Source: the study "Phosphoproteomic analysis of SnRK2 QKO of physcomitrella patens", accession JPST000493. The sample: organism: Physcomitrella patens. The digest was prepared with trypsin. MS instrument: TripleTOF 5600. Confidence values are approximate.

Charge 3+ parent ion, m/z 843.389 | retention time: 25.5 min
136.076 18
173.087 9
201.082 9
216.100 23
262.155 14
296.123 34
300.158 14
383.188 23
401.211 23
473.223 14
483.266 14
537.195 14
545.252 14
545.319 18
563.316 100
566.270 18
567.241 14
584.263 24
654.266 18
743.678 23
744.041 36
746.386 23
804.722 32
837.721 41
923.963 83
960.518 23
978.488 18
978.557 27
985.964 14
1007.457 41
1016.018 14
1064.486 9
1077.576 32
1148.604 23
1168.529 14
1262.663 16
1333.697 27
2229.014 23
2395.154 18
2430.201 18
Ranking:
1. EAVTNS[Phospho]PEEGTANAVEASKPFTAK	0.90
Modifications: phosphorylation on S6
Molecular formula: C104H167N28O43P
Bonds covered: 9 of 23
Observed mass: 2527.145 Da
Order taken from the database: E1-V3, P7-E9, G10-T11, N13-A14, V15-K19, P20-K24
Annotation: 300.158 b3, 383.188 b4-18, 545.319 y5-18, 563.316 y5, 584.263 b6-98, 746.386 y15^2, 837.721 prec-17^3, 923.963 y18^2, 960.518 y9-18, 1007.457 y19^2, 1064.486 y20^2, 1077.576 y10, 1168.529 b12-98, 1262.663 y12, 1333.697 y13, 2229.014 y21